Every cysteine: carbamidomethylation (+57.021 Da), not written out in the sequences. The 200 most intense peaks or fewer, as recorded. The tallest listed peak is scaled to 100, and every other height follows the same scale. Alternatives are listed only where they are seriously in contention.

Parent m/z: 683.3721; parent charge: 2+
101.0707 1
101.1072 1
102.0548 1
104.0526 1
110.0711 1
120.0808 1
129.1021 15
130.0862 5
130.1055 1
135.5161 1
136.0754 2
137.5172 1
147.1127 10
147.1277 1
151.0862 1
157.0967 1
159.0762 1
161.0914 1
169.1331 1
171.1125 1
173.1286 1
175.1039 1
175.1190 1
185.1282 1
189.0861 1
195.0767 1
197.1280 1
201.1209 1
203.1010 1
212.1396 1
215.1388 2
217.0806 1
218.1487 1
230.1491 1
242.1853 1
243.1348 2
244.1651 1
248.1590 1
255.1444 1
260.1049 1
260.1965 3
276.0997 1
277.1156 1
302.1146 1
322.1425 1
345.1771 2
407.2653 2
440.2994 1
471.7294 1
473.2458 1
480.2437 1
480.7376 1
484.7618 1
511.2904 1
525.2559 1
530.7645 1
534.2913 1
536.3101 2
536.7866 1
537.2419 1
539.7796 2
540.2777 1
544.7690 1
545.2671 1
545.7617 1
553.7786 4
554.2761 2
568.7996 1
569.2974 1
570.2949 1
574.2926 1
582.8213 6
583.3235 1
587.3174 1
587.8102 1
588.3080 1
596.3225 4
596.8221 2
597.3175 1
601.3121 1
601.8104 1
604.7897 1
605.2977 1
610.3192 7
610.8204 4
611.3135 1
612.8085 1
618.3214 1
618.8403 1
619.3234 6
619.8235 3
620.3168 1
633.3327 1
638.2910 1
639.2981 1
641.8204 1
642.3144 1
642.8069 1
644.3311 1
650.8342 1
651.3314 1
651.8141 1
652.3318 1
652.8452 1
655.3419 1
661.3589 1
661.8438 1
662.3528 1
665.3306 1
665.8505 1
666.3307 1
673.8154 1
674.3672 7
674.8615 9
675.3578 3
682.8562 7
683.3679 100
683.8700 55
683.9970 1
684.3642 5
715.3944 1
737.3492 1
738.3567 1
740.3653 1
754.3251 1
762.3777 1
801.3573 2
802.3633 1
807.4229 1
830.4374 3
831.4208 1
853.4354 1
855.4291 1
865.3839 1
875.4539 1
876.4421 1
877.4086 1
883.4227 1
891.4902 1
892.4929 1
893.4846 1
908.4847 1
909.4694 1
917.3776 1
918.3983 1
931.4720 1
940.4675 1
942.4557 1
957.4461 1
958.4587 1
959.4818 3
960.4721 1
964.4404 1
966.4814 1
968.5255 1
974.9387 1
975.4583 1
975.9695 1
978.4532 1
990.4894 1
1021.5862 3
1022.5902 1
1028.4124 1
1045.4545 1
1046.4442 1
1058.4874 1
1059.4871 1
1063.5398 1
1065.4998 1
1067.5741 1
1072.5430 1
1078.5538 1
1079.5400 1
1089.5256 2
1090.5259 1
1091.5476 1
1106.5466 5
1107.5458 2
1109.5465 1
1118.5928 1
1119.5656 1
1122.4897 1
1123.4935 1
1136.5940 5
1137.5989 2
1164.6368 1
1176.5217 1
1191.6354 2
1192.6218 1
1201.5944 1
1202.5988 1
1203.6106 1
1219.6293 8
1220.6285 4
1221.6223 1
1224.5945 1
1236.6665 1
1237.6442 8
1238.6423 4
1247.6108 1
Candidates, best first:
1) KTDLTRDEFLK (confidence 99%)
Elemental formula: C60H100N16O20
Error: -0.2 ppm
Explained intensity: 73%
Bonds covered: 9 of 10
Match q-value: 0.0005
Neutral mass: 1364.730 Da
Residues the ladder does not order: T5-R6
Fragment assignments: 101.1072 (a1), 102.0548 (immonium E), 120.0808 (immonium F), 129.1021 (y1-H2O), 130.0862 (y1-NH3), 130.1055 (y1-H2O isotope), 147.1127 (y1), 189.0861 (int(TD-CO)), 197.1280 (int(LT-H2O)), 212.1396 (b2-H2O), 215.1388 (int(LT)), 217.0806 (int(TD)), 230.1491 (b2), 242.1853 (y2-H2O), 260.1965 (y2), 277.1156 (int(EF)), 345.1771 (b3), 407.2653 (y3), 471.7294 (b8-NH3²⁺), 480.2437 (b8²⁺), 511.2904 (y8²⁺), 536.3101 (y4), 544.7690 (b9-H2O²⁺), 545.2671 (b9-NH3²⁺), 553.7786 (b9²⁺), 554.2761 (b9²⁺ isotope), 568.7996 (y9²⁺), 569.2974 (y9²⁺ isotope), 601.3121 (b10-H2O²⁺), 601.8104 (b10-H2O²⁺ isotope), 610.3192 (b10²⁺), 610.8204 (b10²⁺ isotope), 619.3234 (y10²⁺), 619.8235 (y10²⁺ isotope), 651.3314 (y5), 652.3318 (y5 isotope), 674.3672 (prec-H2O²⁺), 674.8615 (prec-NH3²⁺), 675.3578 (prec-NH3²⁺ isotope), 683.3679 (prec²⁺), 683.8700 (prec²⁺ isotope), 830.4374 (b7), 908.4847 (y7), 942.4557 (b8-NH3), 959.4818 (b8), 1078.5538 (a9), 1089.5256 (b9-NH3), 1090.5259 (b9-NH3 isotope), 1106.5466 (b9), 1107.5458 (b9 isotope), 1118.5928 (y9-H2O), 1119.5656 (y9-NH3), 1136.5940 (y9), 1137.5989 (y9 isotope), 1191.6354 (a10), 1202.5988 (b10-NH3), 1203.6106 (b10-NH3 isotope), 1219.6293 (b10), 1220.6285 (b10 isotope), 1221.6223 (b10 2nd isotope), 1237.6442 (y10), 1238.6423 (y10 isotope)

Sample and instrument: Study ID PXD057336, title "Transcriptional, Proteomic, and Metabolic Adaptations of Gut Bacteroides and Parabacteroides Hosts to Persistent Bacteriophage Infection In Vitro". Proteolysis was carried out with trypsin. Instrument = Orbitrap Exploris 480; fragmentation = HCD.